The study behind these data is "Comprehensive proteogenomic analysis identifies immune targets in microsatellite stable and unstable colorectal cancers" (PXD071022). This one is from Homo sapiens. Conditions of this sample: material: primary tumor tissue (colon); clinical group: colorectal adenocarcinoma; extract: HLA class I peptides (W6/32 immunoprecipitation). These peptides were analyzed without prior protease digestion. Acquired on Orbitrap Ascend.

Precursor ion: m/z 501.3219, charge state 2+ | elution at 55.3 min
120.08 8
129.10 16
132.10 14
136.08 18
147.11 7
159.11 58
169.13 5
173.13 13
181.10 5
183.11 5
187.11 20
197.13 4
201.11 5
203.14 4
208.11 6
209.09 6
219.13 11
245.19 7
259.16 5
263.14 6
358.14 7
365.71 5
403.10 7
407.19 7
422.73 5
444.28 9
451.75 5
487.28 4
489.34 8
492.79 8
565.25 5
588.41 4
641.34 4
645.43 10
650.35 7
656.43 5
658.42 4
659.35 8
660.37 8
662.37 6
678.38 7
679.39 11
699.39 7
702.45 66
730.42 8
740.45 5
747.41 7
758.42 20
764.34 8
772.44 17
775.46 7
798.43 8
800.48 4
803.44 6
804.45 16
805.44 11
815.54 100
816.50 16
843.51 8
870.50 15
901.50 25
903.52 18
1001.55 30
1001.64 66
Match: SVLGGVLKTK [almost certain, 99%]
Elemental formula: C45H84N12O13
Theoretical neutral mass: 1000.6281 Da
Precursor error: +1.2 ppm
Bond coverage: 6 of 9
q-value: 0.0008
Order not fixed by the main ion series: S1-V2, L7-T9
Annotated peaks:
129.10,y1-H2O
147.11,y1
159.11,a2
187.11,b2
489.34,y4
588.41,y5
645.43,y6
702.45,y7
815.54,y8
1001.64,precursor